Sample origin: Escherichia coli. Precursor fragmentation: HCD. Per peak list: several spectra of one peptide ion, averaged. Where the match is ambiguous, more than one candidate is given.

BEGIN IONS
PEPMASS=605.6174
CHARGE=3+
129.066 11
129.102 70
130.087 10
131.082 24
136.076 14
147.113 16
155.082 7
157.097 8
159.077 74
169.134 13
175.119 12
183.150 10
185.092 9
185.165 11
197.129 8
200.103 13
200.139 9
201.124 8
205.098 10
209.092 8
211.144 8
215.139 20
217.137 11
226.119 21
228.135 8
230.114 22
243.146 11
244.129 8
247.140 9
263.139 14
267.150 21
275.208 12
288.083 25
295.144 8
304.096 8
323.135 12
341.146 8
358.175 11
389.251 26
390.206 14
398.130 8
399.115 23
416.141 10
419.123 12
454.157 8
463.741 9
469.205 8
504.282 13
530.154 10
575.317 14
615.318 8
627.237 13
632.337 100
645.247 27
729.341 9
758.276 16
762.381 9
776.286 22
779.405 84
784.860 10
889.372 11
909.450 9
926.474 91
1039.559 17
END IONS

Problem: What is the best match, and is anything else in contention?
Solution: {"TGAQDGDMIFFGADNKK": "99%"}

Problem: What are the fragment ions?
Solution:
m/z 129.07: GA internal
m/z 129.10: y1-H2O
m/z 130.09: y1-NH3
m/z 131.08: a2
m/z 147.11: y1
m/z 159.08: b2
m/z 200.10: AQ internal
m/z 205.10: FG internal
m/z 230.11: b3
m/z 243.15: NK internal
m/z 244.13: y4-NH3²⁺
m/z 267.15: FF-CO internal
m/z 275.21: y2
m/z 288.08: DGD internal
m/z 295.14: FF internal
m/z 304.10: GDM internal
m/z 341.15: b4-NH3
m/z 358.18: b4
m/z 389.25: y3
m/z 390.21: y7²⁺
m/z 416.14: QDGD internal
m/z 419.12: DGDM internal
m/z 463.74: y8²⁺
m/z 504.28: y4
m/z 575.32: y5
m/z 627.24: b7-H2O
m/z 632.34: y6
m/z 645.25: b7
m/z 729.34: y13²⁺
m/z 758.28: b8-H2O
m/z 762.38: y7-NH3
m/z 776.29: b8
m/z 779.41: y7
m/z 784.86: y14-NH3²⁺
m/z 889.37: b9
m/z 909.45: y8-NH3
m/z 926.47: y8
m/z 1039.56: y9

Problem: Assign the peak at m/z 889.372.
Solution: The signal at m/z 889.372 corresponds to b9, namely the first 9 residues (TGAQDGDMI), charge 1+.

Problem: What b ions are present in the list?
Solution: b2, b3, b4, b7, b8 and b9.

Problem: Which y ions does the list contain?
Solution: y1, y2, y3, y4, y5, y6, y7, y8, y9 and y13.